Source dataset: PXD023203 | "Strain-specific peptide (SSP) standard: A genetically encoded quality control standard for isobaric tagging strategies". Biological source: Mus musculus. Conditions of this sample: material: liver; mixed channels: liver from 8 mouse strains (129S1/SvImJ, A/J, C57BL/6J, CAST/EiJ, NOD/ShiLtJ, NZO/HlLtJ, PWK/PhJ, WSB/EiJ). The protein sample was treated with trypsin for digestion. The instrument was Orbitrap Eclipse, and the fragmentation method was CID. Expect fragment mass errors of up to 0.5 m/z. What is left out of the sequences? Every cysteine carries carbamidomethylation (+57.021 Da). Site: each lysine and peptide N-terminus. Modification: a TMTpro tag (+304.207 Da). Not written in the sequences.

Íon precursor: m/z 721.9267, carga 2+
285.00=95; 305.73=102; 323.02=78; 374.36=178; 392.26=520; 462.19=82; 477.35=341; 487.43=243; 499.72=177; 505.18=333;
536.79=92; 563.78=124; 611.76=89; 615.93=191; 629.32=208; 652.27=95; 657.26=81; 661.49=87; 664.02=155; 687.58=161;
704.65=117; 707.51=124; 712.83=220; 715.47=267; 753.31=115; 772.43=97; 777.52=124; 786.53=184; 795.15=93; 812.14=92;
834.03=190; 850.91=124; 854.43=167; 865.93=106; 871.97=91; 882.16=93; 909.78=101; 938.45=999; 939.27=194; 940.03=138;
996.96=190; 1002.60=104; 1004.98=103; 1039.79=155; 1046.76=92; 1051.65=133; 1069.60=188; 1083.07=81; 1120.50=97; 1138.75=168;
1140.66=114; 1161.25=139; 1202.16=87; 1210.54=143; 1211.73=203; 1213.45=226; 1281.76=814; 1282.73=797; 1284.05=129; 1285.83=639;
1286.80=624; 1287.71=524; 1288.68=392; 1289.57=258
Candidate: SIPIPWAAAGR
Est. probability: 0.99
Other candidates: none in contention
Modified residues: only the fixed ones | Monoisotopic mass: 1441.8366 Da | Share of listed intensity explained: 29% | Backbone bonds with an ion: 6 of 10 | From protein: Transferrin receptor protein 2 (Tfr2, Q9JKX3) | Measured neutral mass: 1441.839 Da | Order not fixed by the main ion series: P3-I4, P5-A7, G10-R11
Annotation: y4 = 374.36 | y9 = 938.45 | y10 = 1051.65 | b1 = 392.26 | b2 = 505.18 | b4 = 715.47 | b7 = 1069.60 | b8 = 1140.66 | b9 = 1211.73 | a2 = 477.35 | a4 = 687.58 | precursor-H2O^2+ = 712.83 | y9 13C = 939.27